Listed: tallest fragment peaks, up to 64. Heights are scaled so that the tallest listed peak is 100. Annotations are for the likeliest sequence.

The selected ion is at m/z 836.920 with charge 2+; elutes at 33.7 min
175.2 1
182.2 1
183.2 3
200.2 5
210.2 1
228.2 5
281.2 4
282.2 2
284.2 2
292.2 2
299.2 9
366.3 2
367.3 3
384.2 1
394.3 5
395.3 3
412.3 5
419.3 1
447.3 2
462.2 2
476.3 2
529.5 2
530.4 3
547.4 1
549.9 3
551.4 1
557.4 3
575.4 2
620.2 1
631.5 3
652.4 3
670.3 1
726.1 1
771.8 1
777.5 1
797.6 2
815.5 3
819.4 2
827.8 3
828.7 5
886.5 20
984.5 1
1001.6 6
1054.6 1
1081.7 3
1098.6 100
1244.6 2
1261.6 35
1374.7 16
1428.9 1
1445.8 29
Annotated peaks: y1 +R (175.2), y5 (652.4), y6 +Y (815.5), y7 +A (886.5), y8 +D (1001.6), y9 +P (1098.6), y9++ (549.9), y10 +Y (1261.6), y10++ (631.5), y11 +L (1374.7), y12 +A (1445.8), b2 +QV (228.2), b3 +A (299.2), b4 +L (412.3), b5 +Y (575.4), y9-NH3 (1081.7), y10-NH3 (1244.6), b2-H2O (210.2), b3-H2O (281.2), b4-H2O (394.3), b5-H2O (557.4), a2 (200.2), parent-H2O++ (827.8)
Sequence: QVALYPDAYTNYVR, probability 0.80; or QVAIYPDAYTNYVR, probability 0.20

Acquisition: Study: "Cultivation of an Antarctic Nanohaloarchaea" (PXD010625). The sample: run type: fraction series; organism: Candidatus Nanohaloarchaeum antarcticus with Halorubrum lacusprofundi (enrichment co-culture); material: cells (whole cell protein extract); extract: SDS-PAGE gel slice, in-gel trypsin digest; fraction: gel slice 95-175 kDa. The proteins underwent trypsin digestion. Spectra were acquired on Orbitrap Fusion Lumos. Fragment tolerance: 0.5 m/z.